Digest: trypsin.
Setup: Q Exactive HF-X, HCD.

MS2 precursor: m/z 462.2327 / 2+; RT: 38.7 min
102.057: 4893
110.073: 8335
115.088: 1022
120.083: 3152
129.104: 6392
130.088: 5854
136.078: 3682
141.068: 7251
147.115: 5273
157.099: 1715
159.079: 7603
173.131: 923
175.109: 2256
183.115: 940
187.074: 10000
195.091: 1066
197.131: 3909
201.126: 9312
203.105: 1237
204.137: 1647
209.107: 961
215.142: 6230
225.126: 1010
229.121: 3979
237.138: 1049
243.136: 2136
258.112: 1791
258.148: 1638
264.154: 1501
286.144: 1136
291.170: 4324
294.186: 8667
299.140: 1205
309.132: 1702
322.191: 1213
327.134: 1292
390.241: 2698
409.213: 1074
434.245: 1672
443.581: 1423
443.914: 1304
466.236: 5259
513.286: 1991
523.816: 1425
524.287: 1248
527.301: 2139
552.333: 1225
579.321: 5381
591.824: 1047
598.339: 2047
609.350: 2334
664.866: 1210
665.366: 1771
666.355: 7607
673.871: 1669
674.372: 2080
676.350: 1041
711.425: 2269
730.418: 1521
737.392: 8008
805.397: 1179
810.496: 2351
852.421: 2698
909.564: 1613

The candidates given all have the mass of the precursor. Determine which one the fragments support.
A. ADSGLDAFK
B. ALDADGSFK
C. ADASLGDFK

The answer is C, ADASLGDFK. The b and y ion matches total 5 for A, 3 for B and 10 for C.

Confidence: 99%
Fragment matches: imm F 120.083, y1-H2O 129.104, y1-NH3 130.088, y1 147.115, a2 159.079, b2 187.074, b3 258.112, internal-SLG 258.148, internal-LGD 286.144, y2 294.186, b4-H2O 327.134, y3 409.213, y4 466.236, y5 579.321, y6 666.355, y7 737.392, y8 852.421